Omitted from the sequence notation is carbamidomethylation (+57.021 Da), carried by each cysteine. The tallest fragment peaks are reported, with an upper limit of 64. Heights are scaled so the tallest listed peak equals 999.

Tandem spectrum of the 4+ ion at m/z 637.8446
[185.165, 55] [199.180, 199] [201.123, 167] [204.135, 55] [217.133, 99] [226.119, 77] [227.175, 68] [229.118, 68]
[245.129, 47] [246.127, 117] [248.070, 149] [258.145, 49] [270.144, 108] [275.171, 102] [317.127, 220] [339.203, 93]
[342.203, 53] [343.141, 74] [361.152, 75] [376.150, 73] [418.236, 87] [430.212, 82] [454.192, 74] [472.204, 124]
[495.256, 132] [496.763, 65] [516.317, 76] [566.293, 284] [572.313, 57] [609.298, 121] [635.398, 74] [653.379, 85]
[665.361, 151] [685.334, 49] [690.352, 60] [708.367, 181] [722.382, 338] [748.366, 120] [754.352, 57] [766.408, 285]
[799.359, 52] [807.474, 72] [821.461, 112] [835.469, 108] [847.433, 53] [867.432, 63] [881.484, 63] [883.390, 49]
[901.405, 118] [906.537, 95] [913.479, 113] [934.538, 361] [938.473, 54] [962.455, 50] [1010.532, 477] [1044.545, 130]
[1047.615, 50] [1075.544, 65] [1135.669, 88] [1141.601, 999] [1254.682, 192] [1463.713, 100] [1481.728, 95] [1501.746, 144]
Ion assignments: 199.180 = a2 | 204.135 = y2 | 227.175 = b2 | 258.145 = y3-NH3 | 275.171 = y3 | 343.141 = int ISC-H2O | 361.152 = int ISC | 376.150 = int PYD | 418.236 = b7++ | 516.317 = y6 | 653.379 = y7 | 722.382 = b6 | 807.474 = a7 | 835.469 = b7 | 881.484 = y9 | 906.537 = a8 | 934.538 = b8 | 1044.545 = y10 | 1047.615 = b9 | 1141.601 = y11 | 1254.682 = y12 | 1501.746 = y14
Peptide call: LIKDHDIVISCLPYDLHGAIAGK (secure)
Chemical formula: C115H186N30O33S | Monoisotopic mass: 2547.3519 Da | Precursor mass error: -1.0 ppm | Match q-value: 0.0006 | Source protein: Uncharacterized protein (NEMVEDRAFT_v1g235305, A7SDG1) | Species: Nematostella vectensis | Precursor neutral mass: 2547.349 Da | Residues the ladder does not order: K3-D6, S10-C11, D15-L16, G18-I20, G22-K23

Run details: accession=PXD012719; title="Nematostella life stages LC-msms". Material from Nematostella vectensis was analysed. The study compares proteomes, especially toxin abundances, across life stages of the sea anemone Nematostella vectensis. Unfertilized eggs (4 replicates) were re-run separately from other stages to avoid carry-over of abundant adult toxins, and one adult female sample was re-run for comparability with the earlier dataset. The peptides result from digestion with trypsin. Source instrument: Q Exactive. Fragments with a clear isotope pattern were recalculated as singly charged ions.